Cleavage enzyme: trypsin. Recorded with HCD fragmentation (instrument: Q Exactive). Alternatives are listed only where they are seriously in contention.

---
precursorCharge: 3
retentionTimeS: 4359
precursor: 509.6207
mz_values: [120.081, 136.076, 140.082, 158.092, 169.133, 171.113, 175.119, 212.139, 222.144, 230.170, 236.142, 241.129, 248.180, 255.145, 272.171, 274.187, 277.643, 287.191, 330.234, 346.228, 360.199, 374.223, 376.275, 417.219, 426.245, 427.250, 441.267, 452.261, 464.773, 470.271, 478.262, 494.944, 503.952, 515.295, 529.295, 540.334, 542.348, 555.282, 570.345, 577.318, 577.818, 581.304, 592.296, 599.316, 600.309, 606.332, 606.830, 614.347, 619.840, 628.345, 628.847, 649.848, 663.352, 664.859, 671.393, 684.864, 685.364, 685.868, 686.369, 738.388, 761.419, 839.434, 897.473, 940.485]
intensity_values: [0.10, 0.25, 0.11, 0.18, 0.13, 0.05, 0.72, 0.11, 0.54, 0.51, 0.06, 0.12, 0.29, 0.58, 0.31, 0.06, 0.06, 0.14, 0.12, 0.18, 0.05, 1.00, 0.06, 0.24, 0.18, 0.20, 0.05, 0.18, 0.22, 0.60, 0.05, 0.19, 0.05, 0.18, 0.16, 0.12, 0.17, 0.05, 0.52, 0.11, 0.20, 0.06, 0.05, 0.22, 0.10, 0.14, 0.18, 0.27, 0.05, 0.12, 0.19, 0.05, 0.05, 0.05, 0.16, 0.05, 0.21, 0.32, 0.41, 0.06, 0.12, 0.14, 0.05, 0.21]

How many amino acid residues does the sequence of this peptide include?
The peptide has 12 residues.

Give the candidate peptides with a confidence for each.
[+229.1629]-GSPVTTREPTPR
Confidence: 0.99
Alternative assignments: nothing close

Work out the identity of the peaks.
175.119 y1
272.171 y2
470.271 y4
599.316 y5
577.318 y10(2+)
287.191 b1
374.223 b2
570.345 b4
671.393 b5
464.773 b7(2+)
529.295 b8(2+)
577.818 b9(2+)
628.345 b10(2+)
158.092 y1-17
255.145 y2-17
452.261 y4-18
581.304 y5-18
738.388 y6-17
839.434 y7-17
940.485 y8-17
346.228 a2
542.348 a4
230.170 whole tag